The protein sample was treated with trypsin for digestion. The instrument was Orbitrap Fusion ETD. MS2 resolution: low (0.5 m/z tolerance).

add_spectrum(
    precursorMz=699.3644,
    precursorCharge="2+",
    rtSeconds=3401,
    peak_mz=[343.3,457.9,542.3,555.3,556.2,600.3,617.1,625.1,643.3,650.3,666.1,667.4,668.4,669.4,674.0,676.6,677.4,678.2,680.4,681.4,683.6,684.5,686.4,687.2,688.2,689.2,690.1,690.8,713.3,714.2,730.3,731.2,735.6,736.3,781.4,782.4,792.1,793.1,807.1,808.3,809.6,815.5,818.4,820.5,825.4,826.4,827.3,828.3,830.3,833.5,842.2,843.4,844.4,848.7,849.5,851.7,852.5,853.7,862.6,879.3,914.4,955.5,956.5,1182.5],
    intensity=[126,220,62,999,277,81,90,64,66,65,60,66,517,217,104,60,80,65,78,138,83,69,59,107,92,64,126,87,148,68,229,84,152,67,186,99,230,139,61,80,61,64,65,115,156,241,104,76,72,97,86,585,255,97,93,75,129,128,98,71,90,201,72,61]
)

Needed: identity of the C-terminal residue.
R, arginine.

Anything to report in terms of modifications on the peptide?
Negative.

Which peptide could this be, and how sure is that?
GLSNACALLPDPAR
Assignment confidence: 0.99
Not ruled out: -

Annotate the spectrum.
343.3 -> y3+, 555.3 -> y5+, 556.2 -> y5+ isotope, 600.3 -> b7-NH3+, 650.3 -> y6-H2O+, 668.4 -> y6+, 669.4 -> y6+ isotope, 713.3 -> b8-NH3+, 714.2 -> b8-NH3+ isotope, 730.3 -> b8+, 731.2 -> b8+ isotope, 781.4 -> y7+, 782.4 -> y7+ isotope, 815.5 -> a9+, 825.4 -> b9-H2O+, 826.4 -> b9-NH3+, 827.3 -> b9-NH3+ isotope, 843.4 -> b9+, 844.4 -> b9+ isotope, 852.5 -> y8+, 955.5 -> y9+, 956.5 -> y9+ isotope

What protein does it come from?
Prosaposin (Psap, Q61207), residues 343 to 356.

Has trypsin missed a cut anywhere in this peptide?
No.

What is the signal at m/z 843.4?
m/z 843.4 corresponds to b9+, i.e. the first 9 residues (GLSNACALL), charge 1+.

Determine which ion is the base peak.
You are looking at y5+ at m/z 555.3, which corresponds to the last 5 residues (PDPAR), charge 1+.